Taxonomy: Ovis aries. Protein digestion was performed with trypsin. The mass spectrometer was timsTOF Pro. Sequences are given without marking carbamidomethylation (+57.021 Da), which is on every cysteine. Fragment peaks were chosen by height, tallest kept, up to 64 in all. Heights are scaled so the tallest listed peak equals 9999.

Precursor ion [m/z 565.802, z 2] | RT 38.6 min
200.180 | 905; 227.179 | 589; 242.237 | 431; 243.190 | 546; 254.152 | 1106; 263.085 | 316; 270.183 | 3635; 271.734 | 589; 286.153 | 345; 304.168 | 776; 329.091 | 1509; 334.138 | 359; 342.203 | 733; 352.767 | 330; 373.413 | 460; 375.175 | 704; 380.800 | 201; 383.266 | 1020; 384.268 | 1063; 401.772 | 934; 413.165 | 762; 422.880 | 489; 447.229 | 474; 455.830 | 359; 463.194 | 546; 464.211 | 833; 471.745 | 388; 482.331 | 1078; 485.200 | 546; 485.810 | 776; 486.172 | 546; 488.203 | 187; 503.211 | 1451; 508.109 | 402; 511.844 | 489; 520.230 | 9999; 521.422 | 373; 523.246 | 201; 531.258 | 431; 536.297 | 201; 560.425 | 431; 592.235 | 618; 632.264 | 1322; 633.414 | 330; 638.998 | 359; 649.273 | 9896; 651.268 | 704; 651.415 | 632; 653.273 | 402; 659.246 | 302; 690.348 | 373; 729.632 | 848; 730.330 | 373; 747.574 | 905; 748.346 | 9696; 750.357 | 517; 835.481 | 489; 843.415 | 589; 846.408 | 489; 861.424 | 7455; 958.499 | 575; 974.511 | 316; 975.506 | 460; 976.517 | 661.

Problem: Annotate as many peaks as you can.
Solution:
b2: 270.183
y2-17: 286.153
int IVE: 342.203
b3: 383.266
b4: 482.331
y4: 520.230
y5: 649.273
y6-18: 730.330
y6: 748.346
y7-18: 843.415
y7: 861.424
y8: 974.511

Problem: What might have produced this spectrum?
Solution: (carb)-LIIVEGCQR
Assignment confidence: 85%
Alternatives: other - 15%